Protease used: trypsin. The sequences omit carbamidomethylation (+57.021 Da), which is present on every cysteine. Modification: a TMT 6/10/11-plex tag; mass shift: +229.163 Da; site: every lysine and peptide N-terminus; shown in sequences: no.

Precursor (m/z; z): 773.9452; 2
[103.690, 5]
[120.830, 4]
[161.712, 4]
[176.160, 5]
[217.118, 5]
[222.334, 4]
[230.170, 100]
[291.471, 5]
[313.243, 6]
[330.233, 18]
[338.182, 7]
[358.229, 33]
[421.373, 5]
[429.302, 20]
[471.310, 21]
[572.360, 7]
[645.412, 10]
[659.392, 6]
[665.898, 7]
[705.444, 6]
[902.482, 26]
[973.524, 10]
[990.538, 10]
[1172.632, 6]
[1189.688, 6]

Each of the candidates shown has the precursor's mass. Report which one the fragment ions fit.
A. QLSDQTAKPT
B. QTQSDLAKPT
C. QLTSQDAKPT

QLTSQDAKPT, option C. Tally of matched b and y ions: 7 for A, 6 for B and 9 for C.

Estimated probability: 0.99
Matched peaks: {"y2": 217.118, "intact tag": 230.170, "a1": 330.233, "b1": 358.229, "int(AK)": 429.302, "b2": 471.310, "b3": 572.360, "y4": 645.412, "b4": 659.392, "b8²⁺": 665.898, "b6": 902.482, "b7": 973.524, "y9-NH3": 1172.632}